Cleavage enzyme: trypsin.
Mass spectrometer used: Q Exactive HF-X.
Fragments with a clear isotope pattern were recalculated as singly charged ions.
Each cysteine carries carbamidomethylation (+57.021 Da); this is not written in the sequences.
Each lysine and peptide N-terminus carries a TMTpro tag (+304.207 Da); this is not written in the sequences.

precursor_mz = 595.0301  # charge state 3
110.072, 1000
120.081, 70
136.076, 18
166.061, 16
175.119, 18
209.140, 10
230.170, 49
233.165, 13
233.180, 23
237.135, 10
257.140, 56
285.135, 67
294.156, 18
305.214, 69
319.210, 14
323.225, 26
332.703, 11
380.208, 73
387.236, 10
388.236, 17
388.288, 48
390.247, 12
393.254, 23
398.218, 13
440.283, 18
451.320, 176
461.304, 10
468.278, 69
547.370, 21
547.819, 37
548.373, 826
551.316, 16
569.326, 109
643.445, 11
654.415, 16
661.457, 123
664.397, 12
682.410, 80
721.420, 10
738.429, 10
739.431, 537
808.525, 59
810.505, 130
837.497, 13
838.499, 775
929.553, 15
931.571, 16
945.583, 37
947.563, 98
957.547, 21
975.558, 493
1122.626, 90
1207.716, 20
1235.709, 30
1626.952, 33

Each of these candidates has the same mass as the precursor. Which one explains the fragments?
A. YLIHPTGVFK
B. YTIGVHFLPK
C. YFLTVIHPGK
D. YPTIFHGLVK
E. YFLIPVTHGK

Choice B (YTIGVHFLPK).

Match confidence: secure, 99%
Peak identities: 451.32 is y1+, 548.37 is y2+, 661.46 is y3+, 808.53 is y4+, 945.58 is y5+, 468.28 is b1+, 569.33 is b2+, 682.41 is b3+, 739.43 is b4+, 838.50 is b5+, 975.56 is b6+, 1122.63 is b7+, 1235.71 is b8+, 643.45 is y3-H2O+, 551.32 is b2-H2O+, 664.40 is b3-H2O+, 721.42 is b4-H2O+, 957.55 is b6-H2O+, 440.28 is a1+, 654.42 is a3+, 810.51 is a5+, 947.56 is a6+, 1207.72 is a8+, 209.14 is VH-CO internal, 237.14 is VH internal, 257.14 is HF-CO internal, 285.14 is HF internal, 294.16 is GVH internal, 398.22 is HFL internal, 110.07 is immonium H, 120.08 is immonium F, 136.08 is immonium Y, 305.21 is tag ion